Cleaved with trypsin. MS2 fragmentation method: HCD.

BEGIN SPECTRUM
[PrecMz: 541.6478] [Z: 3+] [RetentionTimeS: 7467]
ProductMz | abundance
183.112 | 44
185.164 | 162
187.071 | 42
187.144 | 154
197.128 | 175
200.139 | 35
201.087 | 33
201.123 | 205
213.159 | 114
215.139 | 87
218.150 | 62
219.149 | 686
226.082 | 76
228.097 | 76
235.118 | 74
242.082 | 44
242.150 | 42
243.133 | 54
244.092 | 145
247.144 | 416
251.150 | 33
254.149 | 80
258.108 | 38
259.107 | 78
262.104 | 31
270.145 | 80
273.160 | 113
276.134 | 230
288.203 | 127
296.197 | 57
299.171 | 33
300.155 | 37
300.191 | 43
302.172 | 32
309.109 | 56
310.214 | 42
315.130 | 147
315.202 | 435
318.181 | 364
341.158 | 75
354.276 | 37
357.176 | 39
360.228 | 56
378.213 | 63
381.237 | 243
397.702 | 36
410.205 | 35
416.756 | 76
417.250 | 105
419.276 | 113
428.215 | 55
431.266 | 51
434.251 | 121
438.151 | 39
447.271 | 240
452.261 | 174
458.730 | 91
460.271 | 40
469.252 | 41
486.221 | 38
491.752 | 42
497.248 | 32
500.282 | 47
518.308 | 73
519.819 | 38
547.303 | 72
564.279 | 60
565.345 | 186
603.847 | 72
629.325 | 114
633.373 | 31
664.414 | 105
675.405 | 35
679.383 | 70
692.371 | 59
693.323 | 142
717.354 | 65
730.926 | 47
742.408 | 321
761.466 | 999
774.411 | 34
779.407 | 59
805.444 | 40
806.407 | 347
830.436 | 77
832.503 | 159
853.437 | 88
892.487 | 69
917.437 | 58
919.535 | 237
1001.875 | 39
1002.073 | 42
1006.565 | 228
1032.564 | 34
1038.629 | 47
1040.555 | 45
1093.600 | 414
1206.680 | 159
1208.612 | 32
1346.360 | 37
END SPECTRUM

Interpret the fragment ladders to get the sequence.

Neutral mass 1621.922 Da (precursor m/z 541.6478, 3+).

With water plus a proton (19.018) as the starting point, the y ladder from the C-terminus reads:
y2 218.150: +199.132 = possibly A + K (order not shown)
y3 315.202: +97.052 = P
y4 452.261: +137.059 = H
y5 565.345: +113.084 = L/I
y6 664.414: +99.069 = V
y7 761.466: +97.052 = P
y8 832.503: +71.037 = A
y9 919.535: +87.032 = S
y10 1006.565: +87.030 = S
y11 1093.600: +87.035 = S
y12 1206.680: +113.080 = L/I
From the final y ion to the full peptide (MH+): 416.25 = a gap, not read here

For the b series, read from the N-terminus and start from a proton (1.007):
b ion 318.181: +317.174 = a gap, not read here
b ion 417.250: +99.069 = V

These steps get as far as {317.174}VLSSSAPVLHP{199.132}, leaving the gaps open. Any L could be I.

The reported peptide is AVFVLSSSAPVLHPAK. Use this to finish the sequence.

AVF accounts for the 317.174 gap (calc. 317.174).
AK accounts for the 199.132 gap (calc. 199.132).
Whole peptide: calculated 1621.919 Da, measured 1621.922.

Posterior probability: 99%
What each peak is:
* 200.14 = y2-H2O
* 201.12 = y2-NH3
* 218.15 = y2
* 244.09 = int. SSS-H2O
* 262.10 = int. SSS
* 300.19 = int. VLS
* 310.21 = int. PVL
* 315.20 = y3
* 318.18 = b3
* 360.23 = int. FVL
* 381.24 = y7^2
* 416.76 = y8^2
* 417.25 = b4
* 434.25 = y4-H2O
* 447.27 = int. PVLH
* 452.26 = y4
* 460.27 = y9^2
* 547.30 = y11^2
* 565.35 = y5
* 603.85 = y12^2
* 664.41 = y6
* 761.47 = y7
* 832.50 = y8
* 919.54 = y9
* 1006.57 = y10
* 1093.60 = y11
* 1206.68 = y12